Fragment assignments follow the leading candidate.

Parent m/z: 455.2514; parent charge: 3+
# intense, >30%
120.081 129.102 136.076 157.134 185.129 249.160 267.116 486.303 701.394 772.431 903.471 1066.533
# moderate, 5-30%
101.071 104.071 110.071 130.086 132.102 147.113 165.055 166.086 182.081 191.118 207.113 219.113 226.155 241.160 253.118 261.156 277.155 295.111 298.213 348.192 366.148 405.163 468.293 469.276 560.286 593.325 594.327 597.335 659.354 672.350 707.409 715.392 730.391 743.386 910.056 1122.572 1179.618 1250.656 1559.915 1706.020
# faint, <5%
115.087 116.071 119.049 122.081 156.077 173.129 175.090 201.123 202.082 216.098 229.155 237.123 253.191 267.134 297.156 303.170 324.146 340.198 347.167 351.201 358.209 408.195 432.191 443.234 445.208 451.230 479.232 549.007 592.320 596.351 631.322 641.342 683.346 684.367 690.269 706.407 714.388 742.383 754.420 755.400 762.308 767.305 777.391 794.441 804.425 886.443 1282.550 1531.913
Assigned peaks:
147.11 → y1+ +K
261.16 → y2+ +N
486.30 → y4+ +PK
701.39 → y6+ +SQ
351.20 → y6++
772.43 → y7+ +A
903.47 → y8+ +M
1066.53 → y9+ +Y
1179.62 → y10+ +L
1250.66 → y11+ +A
185.13 → b2+ +IA
298.21 → b3+ +L
592.32 → b5+ +YM
129.10 → y1-H2O+
130.09 → y1-NH3+
468.29 → y4-H2O+
469.28 → y4-NH3+
597.34 → y5-NH3+
684.37 → y6-NH3+
754.42 → y7-H2O+
755.40 → y7-NH3+
886.44 → y8-NH3+
443.23 → y8-H2O++
157.13 → a2+
216.10 → int(SQ)
226.16 → int(PK)
249.16 → int(LY-CO)
267.12 → int(YM-CO)
277.16 → int(LY)
295.11 → int(YM)
340.20 → int(PKN)
348.19 → int(ALY)
366.15 → int(YMA)
408.20 → int(LYM)
479.23 → int(ALYM)
101.07 → immonium Q
136.08 → immonium Y
Best candidate: IALYMASQPKNK
Certainty: firm
PTMs: none | Error: -0.4 ppm | Protein match: Cytochrome c oxidase subunit 7A2-like, mitochondrial (COX7A2L, O14548) | Protein positions: 103-114 | Species: Homo sapiens | Order not shown by the fragments: S7-Q8, P9-K10

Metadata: Species in the dataset: Homo sapiens and Human immunodeficiency virus 1. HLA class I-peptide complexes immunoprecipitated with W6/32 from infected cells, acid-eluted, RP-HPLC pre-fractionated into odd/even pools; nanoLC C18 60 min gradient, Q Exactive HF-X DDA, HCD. Sample conditions: strain: CD4.221-C*12:02; material: B lymphoblastoid cells; treatment: HIV-1 NL4-3 PolV472A infection; genotype: virus Pol V472A mutant; time: 3 days post infection; extract: HLA class I peptides (W6/32 immunoprecipitation); fraction: odd fraction pool. Protease digestion: not performed.